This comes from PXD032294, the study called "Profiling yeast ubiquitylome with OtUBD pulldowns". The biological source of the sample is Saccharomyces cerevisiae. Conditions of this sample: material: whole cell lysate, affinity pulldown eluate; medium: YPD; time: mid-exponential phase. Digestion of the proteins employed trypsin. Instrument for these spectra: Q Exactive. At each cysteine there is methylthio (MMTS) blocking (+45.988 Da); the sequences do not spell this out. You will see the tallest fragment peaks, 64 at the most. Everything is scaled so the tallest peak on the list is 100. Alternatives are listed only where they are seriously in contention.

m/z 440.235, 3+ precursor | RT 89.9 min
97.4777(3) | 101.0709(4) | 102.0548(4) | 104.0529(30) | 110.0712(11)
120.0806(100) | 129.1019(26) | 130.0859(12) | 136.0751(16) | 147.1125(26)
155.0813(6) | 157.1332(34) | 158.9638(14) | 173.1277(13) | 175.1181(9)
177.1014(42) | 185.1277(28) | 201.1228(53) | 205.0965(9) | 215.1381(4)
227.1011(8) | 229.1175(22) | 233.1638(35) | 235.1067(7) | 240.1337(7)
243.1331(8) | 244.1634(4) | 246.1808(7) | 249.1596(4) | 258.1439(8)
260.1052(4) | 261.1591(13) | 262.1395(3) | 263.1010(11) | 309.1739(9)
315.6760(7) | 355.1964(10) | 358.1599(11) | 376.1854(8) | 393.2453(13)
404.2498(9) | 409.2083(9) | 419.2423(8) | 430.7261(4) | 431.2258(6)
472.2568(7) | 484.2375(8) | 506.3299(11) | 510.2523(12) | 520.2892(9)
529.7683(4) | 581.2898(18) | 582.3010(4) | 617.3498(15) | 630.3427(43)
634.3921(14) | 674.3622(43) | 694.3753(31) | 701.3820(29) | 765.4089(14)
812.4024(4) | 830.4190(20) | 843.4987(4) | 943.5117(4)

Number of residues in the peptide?
11 residues long.

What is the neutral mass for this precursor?
1317.683 Da, from (m/z − 1.00728) × 3.

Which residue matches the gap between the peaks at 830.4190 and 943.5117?
Subtraction gives 113.0927, which matches the residue mass of leucine or isoleucine (L/I) (113.0841).

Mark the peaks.
immonium E (102.0548); immonium F (120.0806); y1-H2O (129.1019); y1-NH3 (130.0859); y1 (147.1125); a2 (233.1638); y2-H2O (258.1439); b2 (261.1591); y5^2+ (315.6760); internal PEK (355.1964); internal DLE (358.1599); b3 (376.1854); y3 (404.2498); y8^2+ (472.2568); internal PEKE (484.2375); y9^2+ (529.7683); y5 (630.3427); y6 (701.3820); y7 (830.4190); y8 (943.5117)

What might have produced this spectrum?
LFDLEAPEKEK, probability 99%
Likely interfering peptide: LALATFDK (2+, m/z 439.75): b2 (185.1277); y2 (262.1395); y3 (409.2083); y4 (510.2523); y5 (581.2898); y6 (694.3753); y7 (765.4089)